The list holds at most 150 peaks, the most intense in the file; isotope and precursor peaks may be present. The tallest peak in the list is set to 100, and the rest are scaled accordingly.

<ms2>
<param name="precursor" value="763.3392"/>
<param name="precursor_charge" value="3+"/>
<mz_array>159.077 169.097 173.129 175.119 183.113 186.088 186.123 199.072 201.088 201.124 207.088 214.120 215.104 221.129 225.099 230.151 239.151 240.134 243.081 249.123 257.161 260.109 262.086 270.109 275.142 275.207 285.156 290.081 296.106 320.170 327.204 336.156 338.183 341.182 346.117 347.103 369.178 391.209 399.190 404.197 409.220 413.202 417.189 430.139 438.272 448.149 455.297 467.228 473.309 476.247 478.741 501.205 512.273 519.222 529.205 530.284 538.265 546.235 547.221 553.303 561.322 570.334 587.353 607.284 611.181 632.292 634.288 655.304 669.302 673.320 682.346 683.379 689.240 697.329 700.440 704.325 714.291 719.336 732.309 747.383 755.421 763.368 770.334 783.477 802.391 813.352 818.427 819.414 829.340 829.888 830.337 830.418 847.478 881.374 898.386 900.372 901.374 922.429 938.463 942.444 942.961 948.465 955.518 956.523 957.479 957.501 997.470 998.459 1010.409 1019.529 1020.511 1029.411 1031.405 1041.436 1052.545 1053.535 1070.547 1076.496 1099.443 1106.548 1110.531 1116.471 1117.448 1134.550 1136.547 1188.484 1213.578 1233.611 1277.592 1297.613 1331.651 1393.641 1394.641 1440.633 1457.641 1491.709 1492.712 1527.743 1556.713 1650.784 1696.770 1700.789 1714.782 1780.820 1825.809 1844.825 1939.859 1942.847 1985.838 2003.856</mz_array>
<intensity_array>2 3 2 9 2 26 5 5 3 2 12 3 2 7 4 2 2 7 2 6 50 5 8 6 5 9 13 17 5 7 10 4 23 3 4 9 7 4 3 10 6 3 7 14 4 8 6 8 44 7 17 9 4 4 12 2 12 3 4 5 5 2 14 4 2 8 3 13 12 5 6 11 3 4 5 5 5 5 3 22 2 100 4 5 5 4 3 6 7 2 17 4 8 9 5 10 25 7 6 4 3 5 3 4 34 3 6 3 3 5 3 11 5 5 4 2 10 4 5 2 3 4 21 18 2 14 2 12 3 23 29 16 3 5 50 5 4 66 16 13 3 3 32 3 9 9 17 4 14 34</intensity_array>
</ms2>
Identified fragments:
| m/z | ion |
|---|---|
| 275.21 | y2 +KK |
| 473.31 | y4 +PT |
| 587.35 | y5 +N |
| 700.44 | y6 +L |
| 847.48 | y7 +M[Oxidation] |
| 1019.53 | y9 +GD |
| 1134.55 | y10 +S[Formyl] |
| 1297.61 | y11 +Y |
| 1457.64 | y12 +C[Carbamidomethyl] |
| 1556.71 | y13 +V |
| 1714.78 | y15 +GT |
| 2003.86 | y17 +C[Carbamidomethyl]E |
| 186.09 | b3 +AGG |
| 285.16 | b4 +V |
| 455.30 | y4-H2O |
| 783.48 | y7-CH4SO |
| 955.52 | y9-CH4SO |
| 1070.55 | y10-CH4SO |
| 1233.61 | y11-CH4SO |
| 1393.64 | y12-CH4SO |
| 1492.71 | y13-CH4SO |
| 1650.78 | y15-CH4SO |
| 1696.77 | y15-H2O |
| 1825.81 | y16-H2O |
| 1939.86 | y17-CH4SO |
| 1985.84 | y17-H2O |
| 714.29 | b8-H2O |
| 813.35 | b9-H2O |
| 257.16 | a4 |
| 214.12 | internal GGV |
| 327.20 | internal PTK |
| 347.10 | internal C[Carbamidomethyl]EG |
| 448.15 | internal C[Carbamidomethyl]EGT |
| 956.52 | y9-CH4SO M+1 |
| 1394.64 | y12-CH4SO M+1 |
Suggested sequence: AGGVC[Carbamidomethyl]EGTVC[Carbamidomethyl]YS[Formyl]GDM[Oxidation]LNPTKK
Reliability: 0.90
Mass error: +1.7 ppm
Explained intensity: 36%
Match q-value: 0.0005
From protein: Pyruvate carboxylase (SMACR_05967, A0A8S8ZUM7)
Location: 669-689
Organism: Sordaria macrospora

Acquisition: Sample origin: Sordaria macrospora. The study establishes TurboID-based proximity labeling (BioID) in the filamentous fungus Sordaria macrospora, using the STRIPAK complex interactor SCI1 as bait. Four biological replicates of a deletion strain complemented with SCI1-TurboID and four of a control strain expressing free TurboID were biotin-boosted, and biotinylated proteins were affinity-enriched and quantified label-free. Sample details: material: mycelium; medium: Sordaria Westergaard's medium with 50 nM biotin and 40 mg/L arginine; time: 4 days growth; treatment: biotin boost 10 µM, 30 min; extract: biotin affinity purification (Strep-Tactin). Digested with trypsin. The instrument in this experiment was Q Exactive HF. Fragment m/z values are singly charged equivalents where a charge could be assigned, and as recorded otherwise.